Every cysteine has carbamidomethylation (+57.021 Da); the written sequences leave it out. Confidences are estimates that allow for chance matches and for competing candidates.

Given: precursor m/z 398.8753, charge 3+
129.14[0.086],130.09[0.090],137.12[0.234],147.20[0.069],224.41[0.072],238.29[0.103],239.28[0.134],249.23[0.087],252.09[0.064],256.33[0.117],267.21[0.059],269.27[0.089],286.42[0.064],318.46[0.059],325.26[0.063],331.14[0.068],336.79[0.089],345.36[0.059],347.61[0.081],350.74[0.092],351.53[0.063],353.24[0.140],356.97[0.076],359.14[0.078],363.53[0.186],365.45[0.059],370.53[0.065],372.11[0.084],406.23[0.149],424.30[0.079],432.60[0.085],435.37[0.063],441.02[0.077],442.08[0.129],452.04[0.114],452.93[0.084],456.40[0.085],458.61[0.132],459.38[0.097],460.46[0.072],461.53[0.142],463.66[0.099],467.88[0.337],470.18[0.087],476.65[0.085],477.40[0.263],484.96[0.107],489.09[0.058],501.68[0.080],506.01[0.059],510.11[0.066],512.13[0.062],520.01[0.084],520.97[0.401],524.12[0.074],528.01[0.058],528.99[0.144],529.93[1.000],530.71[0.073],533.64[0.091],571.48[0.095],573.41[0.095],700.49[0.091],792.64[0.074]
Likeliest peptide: K[Label:13C(6)15N(2)]HEWEAHNK[Label:13C(6)15N(2)]
Certainty: very strong, 99%
Formula: C40[13C]12H75N13[15N]4O15 | Calculated mass: 1193.5913 Da | Bond coverage: 6 of 8 | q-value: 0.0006 | Observed mass: 1193.604 Da | Residues whose order the peaks leave open: E3-E5
Peaks accounted for:
  529.93 y8(2+)
  520.97 b8(2+)
  477.40 y4
  137.12 y1-18
  406.23 y3
  461.53 y7(2+)
  239.28 y4(2+)
  463.66 b7(2+)
  350.74 b5-18(2+)
  269.27 y2

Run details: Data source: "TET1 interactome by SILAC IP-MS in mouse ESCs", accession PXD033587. The origin of the sample is Mus musculus. The sample: material: embryonic stem cells; silac mix: empty vector IP (light) vs Tet1 FLAG IP (heavy). Digest: trypsin. The measurements used LTQ Orbitrap Velos as the mass spectrometer and CID for fragmentation. Expect fragment mass errors of up to 0.5 m/z.